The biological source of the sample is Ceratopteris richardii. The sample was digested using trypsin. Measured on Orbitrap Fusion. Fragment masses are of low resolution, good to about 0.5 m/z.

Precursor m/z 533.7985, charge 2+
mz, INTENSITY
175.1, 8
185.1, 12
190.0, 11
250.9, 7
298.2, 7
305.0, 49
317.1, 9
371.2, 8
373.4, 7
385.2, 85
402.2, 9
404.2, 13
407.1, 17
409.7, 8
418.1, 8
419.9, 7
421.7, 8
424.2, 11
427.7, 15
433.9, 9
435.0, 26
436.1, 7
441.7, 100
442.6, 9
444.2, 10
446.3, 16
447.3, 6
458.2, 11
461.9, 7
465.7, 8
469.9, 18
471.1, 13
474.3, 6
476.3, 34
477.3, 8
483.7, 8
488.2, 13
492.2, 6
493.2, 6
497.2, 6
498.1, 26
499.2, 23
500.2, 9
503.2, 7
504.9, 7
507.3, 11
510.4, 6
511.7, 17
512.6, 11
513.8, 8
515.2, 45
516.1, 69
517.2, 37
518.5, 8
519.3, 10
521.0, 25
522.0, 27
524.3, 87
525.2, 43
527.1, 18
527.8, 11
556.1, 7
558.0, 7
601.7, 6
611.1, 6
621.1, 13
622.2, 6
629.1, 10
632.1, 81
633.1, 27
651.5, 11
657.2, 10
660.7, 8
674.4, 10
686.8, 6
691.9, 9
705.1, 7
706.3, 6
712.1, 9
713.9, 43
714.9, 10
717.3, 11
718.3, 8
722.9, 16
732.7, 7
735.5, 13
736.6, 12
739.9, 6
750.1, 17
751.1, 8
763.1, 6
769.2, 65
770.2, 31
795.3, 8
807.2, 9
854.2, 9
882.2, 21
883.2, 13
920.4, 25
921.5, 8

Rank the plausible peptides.
ALLHGEEGLK (prob. 99%)

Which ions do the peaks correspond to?
y3 (317.1), y4 (446.3), y6 (632.1), y7 (769.2), y7++ (385.2), y8 (882.2), y8++ (441.7), y9++ (498.1), b2 (185.1), b3 (298.2), b4 (435.0), b5 (492.2), b6 (621.1), b7 (750.1), b8 (807.2), b9 (920.4), y5-NH3 (558.0), a4 (407.1), b4 iso1 (436.1), y4 iso1 (447.3), b6 iso1 (622.2), y6 iso1 (633.1), y7 iso1 (770.2), y8 iso1 (883.2), b9 iso1 (921.5)

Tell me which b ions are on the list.
b2, b3, b4, b5, b6, b7, b8 and b9.

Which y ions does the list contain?
y3, y4, y6, y7, y8 and y9.

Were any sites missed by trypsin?
No missed cleavages.

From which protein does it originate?
Glycosyltransferase (KP509_14G012700, A0A8T2T7Z7), residues 437 to 446; number of other genes with the same peptide: 2.